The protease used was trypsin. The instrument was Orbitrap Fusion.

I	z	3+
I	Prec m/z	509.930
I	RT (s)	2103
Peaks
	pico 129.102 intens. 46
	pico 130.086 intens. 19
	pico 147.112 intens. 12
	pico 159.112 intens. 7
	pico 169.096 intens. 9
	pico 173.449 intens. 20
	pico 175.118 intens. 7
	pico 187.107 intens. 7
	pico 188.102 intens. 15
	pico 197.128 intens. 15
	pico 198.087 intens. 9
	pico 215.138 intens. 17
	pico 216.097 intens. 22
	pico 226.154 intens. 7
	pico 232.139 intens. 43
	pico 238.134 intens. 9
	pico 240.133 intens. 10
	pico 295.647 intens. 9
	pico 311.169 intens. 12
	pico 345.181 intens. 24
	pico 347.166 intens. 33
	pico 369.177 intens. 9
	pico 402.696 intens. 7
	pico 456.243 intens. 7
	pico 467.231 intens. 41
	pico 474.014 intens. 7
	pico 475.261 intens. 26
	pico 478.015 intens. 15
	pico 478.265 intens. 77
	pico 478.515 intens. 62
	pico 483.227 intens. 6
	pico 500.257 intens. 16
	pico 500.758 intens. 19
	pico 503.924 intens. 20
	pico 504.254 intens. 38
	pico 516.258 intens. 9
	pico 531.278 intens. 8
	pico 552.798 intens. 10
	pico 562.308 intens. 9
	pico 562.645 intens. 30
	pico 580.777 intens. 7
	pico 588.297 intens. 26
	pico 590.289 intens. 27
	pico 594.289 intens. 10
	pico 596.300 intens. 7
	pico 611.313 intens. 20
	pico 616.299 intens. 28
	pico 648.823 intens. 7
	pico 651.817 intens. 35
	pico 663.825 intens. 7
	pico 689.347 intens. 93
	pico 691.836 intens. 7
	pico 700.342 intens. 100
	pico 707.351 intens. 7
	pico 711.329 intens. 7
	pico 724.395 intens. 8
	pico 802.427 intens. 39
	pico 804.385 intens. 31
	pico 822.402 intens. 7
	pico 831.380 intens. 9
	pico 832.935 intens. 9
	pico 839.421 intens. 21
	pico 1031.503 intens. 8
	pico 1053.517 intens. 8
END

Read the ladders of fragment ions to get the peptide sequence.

Since the precursor at m/z 509.930 has charge 3+, its neutral mass is 1526.768 Da.

Stepping through the y ions from the C-terminus, beginning from water plus a proton (19.018):
y1 175.118: +156.100 = R
y2 232.139: +57.021 = G
y3 347.166: +115.027 = perhaps D
y4 475.261: +128.095 = K
y5 590.289: +115.028 = D
y6 689.347: +99.058 = V
y7 804.385: +115.038 = D
y9 1031.503: +227.118 = a gap consistent with L/I + N, or Q + V
Step from the final y ion to the whole peptide (MH+): 496.27 = an unassigned stretch

b-ion ladder, read starting at the N-terminus, from a single proton (1.007):
b2 226.154: +225.147 = a gap consistent with K + P
b? 611.313: +385.159 = an unassigned stretch
b? 724.395: +113.082 = L/I
b? 839.421: +115.026 = D
b? 1053.517: +214.096 = a gap consistent with D + V

Across the two ladders, b 226.154 to the complement of y 1031.503: 271.13 = a gap consistent with D + R
Across the two ladders, b 611.313 to the complement of y 1031.503: 114.03 = N

The steps fix [225.147][271.13]NLDVDK[115.027]GR, where a mass stands for residues that they leave open. I and L are not distinguished.

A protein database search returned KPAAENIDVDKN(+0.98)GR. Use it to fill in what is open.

- KP: calculated 225.148, observed 225.147
- AAE: calculated 271.117, observed 271.13
- N(+0.98): calculated 115.027, observed 115.027
Whole peptide: calculated 1526.769 Da, measured 1526.768.

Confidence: very high
Annotation: y1+ +R 175.118; y2+ +G 232.139; y3+ +N(+0.98) 347.166; y4+ +K 475.261; y4++ 238.134; y5+ +D 590.289; y5++ 295.647; y6+ +V 689.347; y6++ 345.181; y7+ +D 804.385; y7++ 402.696; y9+ +NI 1031.503; y9++ 516.258; y10++ +E 580.777; y11++ +A 616.299; y12++ +A 651.817; y13++ +P 700.342; y13+++ 467.231; b2+ +KP 226.154; b6+ 611.313; b7+ +I 724.395; b8+ +D 839.421; b10+ +VD 1053.517; b12++ +KN(+0.98) 648.823; y13-NH3++ 691.836; b5-H2O++ 240.133; b6-NH3+ 594.289; b8-NH3+ 822.402; prec-H2O+++ 503.924; prec-NH3+++ 504.254; int(PA) 169.096; int(PAAE) 369.177; int(PAAENI) 596.300